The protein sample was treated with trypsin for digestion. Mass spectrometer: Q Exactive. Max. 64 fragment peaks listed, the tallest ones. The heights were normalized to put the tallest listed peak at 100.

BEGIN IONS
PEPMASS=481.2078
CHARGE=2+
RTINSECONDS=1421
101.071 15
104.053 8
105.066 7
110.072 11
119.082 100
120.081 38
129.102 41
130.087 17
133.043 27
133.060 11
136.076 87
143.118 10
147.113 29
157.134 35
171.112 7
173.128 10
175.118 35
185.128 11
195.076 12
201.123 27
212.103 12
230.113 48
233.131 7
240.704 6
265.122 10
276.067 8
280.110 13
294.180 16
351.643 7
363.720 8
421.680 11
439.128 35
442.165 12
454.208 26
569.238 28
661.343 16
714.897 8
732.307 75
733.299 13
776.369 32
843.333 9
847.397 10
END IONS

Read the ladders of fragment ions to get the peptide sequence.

Precursor (2+) at m/z 481.2078: neutral mass 960.401 Da.

Start at 19.018 (water plus a proton) and follow the y series from the C-terminus:
y1 147.113: +128.095 = K
y2 294.180: +147.067 = F
y3 454.208: +160.028 = C(+57.02)
y4 569.238: +115.030 = D
y5 732.307: +163.069 = Y
Taking the last y ion from MH+ leaves 229.10 = a gap that may be Q + T (this step gives no order)

That gives [229.10]YDC[Carbamidomethyl]FK; these steps do not settle the rest.

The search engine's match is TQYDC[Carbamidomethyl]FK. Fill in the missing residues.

229.10 = TQ (calculated 229.106)
The peptide's calculated mass is 960.401 Da.

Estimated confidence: confident
Peak assignments: imm(Q) at 101.071; imm(F) at 120.081; y1-H2O at 129.102; y1-NH3 at 130.087; imm(C(cam)) at 133.043; imm(Y) at 136.076; y1 at 147.113; b2-H2O at 212.103; b2 at 230.113; int(DC[Carbamidomethyl]) at 276.067; y2 at 294.180; y6-H2O^2 at 421.680; int(YDC[Carbamidomethyl]) at 439.128; y3 at 454.208; y4 at 569.238; y5 at 732.307; y6-NH3 at 843.333